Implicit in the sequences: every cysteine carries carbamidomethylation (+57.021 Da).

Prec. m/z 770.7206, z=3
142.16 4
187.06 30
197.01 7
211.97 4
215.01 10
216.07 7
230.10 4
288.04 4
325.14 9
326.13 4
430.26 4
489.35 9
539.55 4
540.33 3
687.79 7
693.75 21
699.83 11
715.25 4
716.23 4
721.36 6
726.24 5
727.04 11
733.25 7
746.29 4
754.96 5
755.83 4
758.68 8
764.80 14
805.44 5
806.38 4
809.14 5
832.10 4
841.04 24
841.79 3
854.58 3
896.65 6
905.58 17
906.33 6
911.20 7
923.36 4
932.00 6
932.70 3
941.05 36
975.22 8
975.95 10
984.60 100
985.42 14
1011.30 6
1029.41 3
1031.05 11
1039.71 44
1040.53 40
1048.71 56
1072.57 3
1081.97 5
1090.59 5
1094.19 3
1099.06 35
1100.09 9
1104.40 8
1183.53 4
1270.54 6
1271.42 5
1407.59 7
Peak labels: 984.60 = y18++ | 1048.71 = y19++ | 1039.71 = y19-H2O++ | 941.05 = y17++ | 1099.06 = y20++ | 187.06 = a2+ | 841.04 = y15++ | 905.58 = y16++ | 764.80 = p-H2O+++ | 727.04 = y20-H2O+++ | 215.01 = b2+ | 975.95 = y18-NH3++ or y18-H2O++ | 325.14 = b3-H2O+ | 489.35 = y4+ | 197.01 = b2-H2O+ | 1407.59 = y12+ | 1270.54 = y11+ | 805.44 = y14++ | 754.96 = y13++ | 1271.42 = y11+ isotope | 1183.53 = y10+ | 430.26 = b4+
Possible sequences:
* ITQSAEATTHSTDLYSDTLKK - almost certain, 99%
Formula: C98H160N26O38 | Calculated monoisotopic mass: 2309.1387 Da | Precursor mass error: +0.6 ppm | Intensity explained: 61% | Cleavages seen: 12 of 20 | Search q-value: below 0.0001 | Source protein: 2,4-diaminopentanoate dehydrogenase C-terminal domain-containing protein (HMPREF0389_01077, D6GQV1) | Position in protein: 230-250 | Residues the ladder does not order: T12-D17, T18-K21

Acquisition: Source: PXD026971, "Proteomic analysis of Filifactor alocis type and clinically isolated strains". In terms of species, the sample is from Filifactor alocis. Sample conditions: material: cells; medium: fastidious anaerobe agar; time: 3 days; extract: tryptic digest (PreOmics iST). The digesting enzyme was trypsin. Spectra were recorded on Orbitrap Fusion using HCD fragmentation. Fragment tolerance: 0.5 m/z.